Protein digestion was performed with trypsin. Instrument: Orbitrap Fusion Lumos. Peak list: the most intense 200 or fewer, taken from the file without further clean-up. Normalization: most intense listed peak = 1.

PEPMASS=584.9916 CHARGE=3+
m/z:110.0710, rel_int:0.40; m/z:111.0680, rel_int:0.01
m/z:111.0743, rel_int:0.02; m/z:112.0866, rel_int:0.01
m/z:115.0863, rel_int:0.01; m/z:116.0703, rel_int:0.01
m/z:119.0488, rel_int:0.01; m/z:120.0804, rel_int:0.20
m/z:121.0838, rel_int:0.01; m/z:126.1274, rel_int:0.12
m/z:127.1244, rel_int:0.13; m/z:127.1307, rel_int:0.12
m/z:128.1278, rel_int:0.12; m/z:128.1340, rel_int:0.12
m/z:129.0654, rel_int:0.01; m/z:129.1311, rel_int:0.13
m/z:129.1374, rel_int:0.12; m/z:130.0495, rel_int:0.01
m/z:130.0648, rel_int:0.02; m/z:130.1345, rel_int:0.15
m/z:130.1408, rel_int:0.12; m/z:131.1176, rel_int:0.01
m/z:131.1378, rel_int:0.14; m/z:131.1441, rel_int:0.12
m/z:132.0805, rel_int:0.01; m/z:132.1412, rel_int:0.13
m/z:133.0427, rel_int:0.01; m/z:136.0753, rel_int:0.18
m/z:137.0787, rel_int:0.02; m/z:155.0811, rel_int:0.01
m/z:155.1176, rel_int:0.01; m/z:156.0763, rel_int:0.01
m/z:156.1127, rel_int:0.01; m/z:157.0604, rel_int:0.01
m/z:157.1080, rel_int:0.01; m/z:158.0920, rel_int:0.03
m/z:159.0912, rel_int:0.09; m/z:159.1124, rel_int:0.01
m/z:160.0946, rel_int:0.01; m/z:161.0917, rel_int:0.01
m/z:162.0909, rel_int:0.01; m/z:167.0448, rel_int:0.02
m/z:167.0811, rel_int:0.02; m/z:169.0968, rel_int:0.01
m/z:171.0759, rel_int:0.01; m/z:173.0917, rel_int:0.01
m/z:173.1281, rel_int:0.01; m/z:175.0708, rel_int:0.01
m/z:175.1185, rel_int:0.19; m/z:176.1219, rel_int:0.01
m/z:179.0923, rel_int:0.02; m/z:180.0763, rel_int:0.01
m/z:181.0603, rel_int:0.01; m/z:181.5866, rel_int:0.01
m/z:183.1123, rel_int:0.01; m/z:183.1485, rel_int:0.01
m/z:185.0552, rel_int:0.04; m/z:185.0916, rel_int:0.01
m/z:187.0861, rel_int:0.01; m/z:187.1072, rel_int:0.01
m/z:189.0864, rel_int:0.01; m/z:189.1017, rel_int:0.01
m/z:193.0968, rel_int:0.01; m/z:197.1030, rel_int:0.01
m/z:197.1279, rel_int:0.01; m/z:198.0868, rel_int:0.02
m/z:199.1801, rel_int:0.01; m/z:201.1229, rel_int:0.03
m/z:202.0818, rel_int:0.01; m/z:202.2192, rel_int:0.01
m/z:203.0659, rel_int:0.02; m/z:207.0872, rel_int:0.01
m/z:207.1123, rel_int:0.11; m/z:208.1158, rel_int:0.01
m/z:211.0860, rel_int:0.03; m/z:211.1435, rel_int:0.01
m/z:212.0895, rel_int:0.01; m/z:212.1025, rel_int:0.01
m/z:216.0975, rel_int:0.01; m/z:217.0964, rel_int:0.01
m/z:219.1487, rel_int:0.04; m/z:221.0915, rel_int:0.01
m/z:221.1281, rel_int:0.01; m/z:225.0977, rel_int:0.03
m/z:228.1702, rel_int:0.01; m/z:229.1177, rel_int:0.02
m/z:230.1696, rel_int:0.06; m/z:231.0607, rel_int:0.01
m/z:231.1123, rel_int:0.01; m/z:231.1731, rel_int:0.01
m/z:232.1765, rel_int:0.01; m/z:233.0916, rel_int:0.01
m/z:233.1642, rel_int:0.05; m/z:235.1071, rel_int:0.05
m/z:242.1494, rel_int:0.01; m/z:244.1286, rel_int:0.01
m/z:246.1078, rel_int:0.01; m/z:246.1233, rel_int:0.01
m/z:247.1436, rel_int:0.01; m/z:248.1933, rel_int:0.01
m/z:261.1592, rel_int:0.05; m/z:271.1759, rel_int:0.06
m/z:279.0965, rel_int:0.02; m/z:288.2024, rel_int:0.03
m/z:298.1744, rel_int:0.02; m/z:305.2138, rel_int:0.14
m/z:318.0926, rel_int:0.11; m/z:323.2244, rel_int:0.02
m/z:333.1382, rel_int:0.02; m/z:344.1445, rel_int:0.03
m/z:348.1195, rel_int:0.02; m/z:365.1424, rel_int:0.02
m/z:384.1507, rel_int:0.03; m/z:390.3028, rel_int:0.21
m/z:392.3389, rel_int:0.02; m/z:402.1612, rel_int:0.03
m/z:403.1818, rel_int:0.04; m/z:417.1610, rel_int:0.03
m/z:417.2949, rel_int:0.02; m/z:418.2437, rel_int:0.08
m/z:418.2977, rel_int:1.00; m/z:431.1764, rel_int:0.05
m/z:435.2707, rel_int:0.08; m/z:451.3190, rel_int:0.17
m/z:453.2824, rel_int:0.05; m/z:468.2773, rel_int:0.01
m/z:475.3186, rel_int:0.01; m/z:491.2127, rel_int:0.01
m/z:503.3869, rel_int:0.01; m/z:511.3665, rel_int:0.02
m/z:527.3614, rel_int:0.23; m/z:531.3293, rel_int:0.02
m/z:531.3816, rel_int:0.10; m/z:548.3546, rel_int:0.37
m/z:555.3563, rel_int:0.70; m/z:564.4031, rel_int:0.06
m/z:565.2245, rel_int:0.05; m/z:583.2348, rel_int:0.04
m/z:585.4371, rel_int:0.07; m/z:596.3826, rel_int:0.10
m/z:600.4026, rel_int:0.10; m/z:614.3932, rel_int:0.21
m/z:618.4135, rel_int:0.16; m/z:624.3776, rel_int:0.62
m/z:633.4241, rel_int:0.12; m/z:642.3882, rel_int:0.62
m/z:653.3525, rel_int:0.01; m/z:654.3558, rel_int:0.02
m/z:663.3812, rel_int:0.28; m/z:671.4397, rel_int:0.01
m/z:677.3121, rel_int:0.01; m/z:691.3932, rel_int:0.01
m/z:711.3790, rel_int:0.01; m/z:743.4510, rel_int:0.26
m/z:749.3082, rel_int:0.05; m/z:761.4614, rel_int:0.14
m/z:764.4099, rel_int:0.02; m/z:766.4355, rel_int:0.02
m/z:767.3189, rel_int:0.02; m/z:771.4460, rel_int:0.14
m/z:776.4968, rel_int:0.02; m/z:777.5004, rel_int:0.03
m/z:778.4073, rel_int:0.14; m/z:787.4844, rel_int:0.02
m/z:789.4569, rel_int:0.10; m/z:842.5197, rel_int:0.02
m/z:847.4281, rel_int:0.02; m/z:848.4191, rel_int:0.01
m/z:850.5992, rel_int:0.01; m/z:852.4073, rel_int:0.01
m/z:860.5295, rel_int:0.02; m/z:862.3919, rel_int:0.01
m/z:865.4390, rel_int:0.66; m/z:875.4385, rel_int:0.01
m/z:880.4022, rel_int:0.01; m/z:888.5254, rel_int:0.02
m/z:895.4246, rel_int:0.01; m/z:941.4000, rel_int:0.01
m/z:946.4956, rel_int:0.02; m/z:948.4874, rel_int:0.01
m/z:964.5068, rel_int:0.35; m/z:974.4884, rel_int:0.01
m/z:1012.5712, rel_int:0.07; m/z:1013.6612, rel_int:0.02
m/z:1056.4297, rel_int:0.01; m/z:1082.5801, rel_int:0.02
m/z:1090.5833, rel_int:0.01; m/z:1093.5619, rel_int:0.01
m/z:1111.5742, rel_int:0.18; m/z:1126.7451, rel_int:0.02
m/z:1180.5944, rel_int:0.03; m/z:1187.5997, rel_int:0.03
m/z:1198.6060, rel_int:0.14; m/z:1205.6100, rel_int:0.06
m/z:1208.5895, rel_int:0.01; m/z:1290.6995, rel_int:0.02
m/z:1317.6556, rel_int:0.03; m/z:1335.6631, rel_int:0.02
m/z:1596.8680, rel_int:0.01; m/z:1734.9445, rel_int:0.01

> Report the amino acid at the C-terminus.
R, arginine.

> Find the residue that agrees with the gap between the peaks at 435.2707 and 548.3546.
The step is 113.0839; leucine or isoleucine (L/I) has residue mass 113.0841 and matches it.

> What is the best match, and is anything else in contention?
1. (+304.21)-LHSFVSDDIFLR - 99%

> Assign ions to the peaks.
110.0710 is immonium H, 111.0743 is immonium H M+1, 112.0866 is immonium R-NH3, 120.0804 is immonium F, 121.0838 is immonium F M+1, 126.1274 is tag reporter, 127.1244 is tag reporter, 127.1307 is tag reporter, 128.1278 is tag reporter, 128.1340 is tag reporter, 129.1311 is tag reporter, 129.1374 is tag reporter, 130.1345 is tag reporter, 130.1408 is tag reporter, 131.1378 is tag reporter, 131.1441 is tag reporter, 132.1412 is tag reporter, 157.1080 is y1-H2O, 158.0920 is y1-NH3, 159.1124 is VS-CO internal, 169.0968 is VS-H2O internal, 175.0708 is SD-CO internal, 175.1185 is y1, 176.1219 is y1 M+1, 185.0552 is SD-H2O internal, 187.1072 is VS internal, 197.1030 is HS-CO internal, 201.1229 is DI-CO internal, 203.0659 is SD internal, 207.0872 is HS-H2O internal, 207.1123 is SF-CO internal, 208.1158 is SF-CO internal M+1, 217.0964 is SF-H2O internal, 219.1487 is FV-CO internal, 225.0977 is HS internal, 229.1177 is DI internal, 231.0607 is DD internal, 233.1642 is IF-CO internal, 235.1071 is SF internal, 247.1436 is FV internal, 261.1592 is IF internal, 271.1759 is y2-NH3, 288.2024 is y2, 305.2138 is intact tag, 318.0926 is SDD internal, 344.1445 is DDI internal, 390.3028 is a1, 417.1610 is VSDD internal, 418.2437 is y3-NH3, 418.2977 is b1, 431.1764 is SDDI internal, 435.2707 is y3, 491.2127 is DDIF internal, 527.3614 is a2, 531.3293 is y4-NH3, 548.3546 is y4, 555.3563 is b2, 614.3932 is a3, 624.3776 is b3-H2O, 642.3882 is b3, 663.3812 is y5, 761.4614 is a4, 771.4460 is b4-H2O, 778.4073 is y6, 789.4569 is b4, 847.4281 is y7-H2O, 848.4191 is y7-NH3, 860.5295 is a5, 865.4390 is y7, 888.5254 is b5, 946.4956 is y8-H2O, 964.5068 is y8, 1090.5833 is b7, 1093.5619 is y9-H2O, 1111.5742 is y9, 1180.5944 is y10-H2O, 1187.5997 is b8-H2O, 1198.6060 is y10, 1205.6100 is b8, 1317.6556 is y11-H2O, 1335.6631 is y11

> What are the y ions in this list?
y1, y2, y3, y4, y5, y6, y7, y8, y9, y10 and y11.